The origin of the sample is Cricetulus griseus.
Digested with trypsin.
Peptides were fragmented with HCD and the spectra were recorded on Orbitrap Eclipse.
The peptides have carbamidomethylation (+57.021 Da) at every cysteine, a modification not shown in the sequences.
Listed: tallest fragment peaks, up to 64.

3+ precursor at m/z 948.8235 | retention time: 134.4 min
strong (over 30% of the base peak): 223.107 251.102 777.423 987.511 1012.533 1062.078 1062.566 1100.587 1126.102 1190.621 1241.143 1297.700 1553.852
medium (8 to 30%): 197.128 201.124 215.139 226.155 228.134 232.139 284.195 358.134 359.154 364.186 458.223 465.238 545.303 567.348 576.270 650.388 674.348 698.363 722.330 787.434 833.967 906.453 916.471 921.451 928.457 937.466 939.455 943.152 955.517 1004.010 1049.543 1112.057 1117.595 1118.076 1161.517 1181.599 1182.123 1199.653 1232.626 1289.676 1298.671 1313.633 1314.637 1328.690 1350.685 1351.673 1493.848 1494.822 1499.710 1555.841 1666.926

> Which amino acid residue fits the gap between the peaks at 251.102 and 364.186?
The difference is 113.084, which corresponds to leucine or isoleucine (L/I), residue mass 113.084.

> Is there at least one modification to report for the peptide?
No, nothing to report.

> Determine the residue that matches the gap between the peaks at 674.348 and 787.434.
Gap of 113.086 observed, consistent with residue mass 113.084 for leucine or isoleucine (L/I).

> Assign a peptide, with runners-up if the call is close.
SYLTEQVNQDLPKEVLAELEALEGR
Match confidence: almost certain
Also possible: none

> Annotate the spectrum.
y2 232.139
y5 545.303
y6 674.348
y7 787.434
y8 916.471
y9 987.511
y10 1100.587
y11 1199.653
y12 1328.690
y14 1553.852
y14++ 777.423
y15 1666.926
y15++ 833.967
y17++ 955.517
y18++ 1012.533
y19++ 1062.078
y20++ 1126.102
y21++ 1190.621
y22++ 1241.143
y23++ 1297.700
b2 251.102
b3 364.186
b4 465.238
b6 722.330
y18-NH3++ 1004.010
y20-NH3++ 1117.595
y21-H2O++ 1181.599
y21-NH3++ 1182.123
y22-NH3++ 1232.626
b5-H2O 576.270
b10-NH3 1161.517
b13-NH3 1499.710
b23-NH3++ 1298.671
a2 223.107
prec-NH3+++ 943.152
int(LT-H2O) 197.128
int(LT) 215.139
int(PK) 226.155
int(QV) 228.134
int(VLA) 284.195
int(NQD) 358.134
int(TEQ) 359.154
int(TEQV) 458.223
int(PKEVL) 567.348

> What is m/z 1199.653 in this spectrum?
Peak at m/z 1199.653, assigned y11: the last 11 residues (VLAELEALEGR), charge 1+.

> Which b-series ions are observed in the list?
b2, b3, b4 and b6.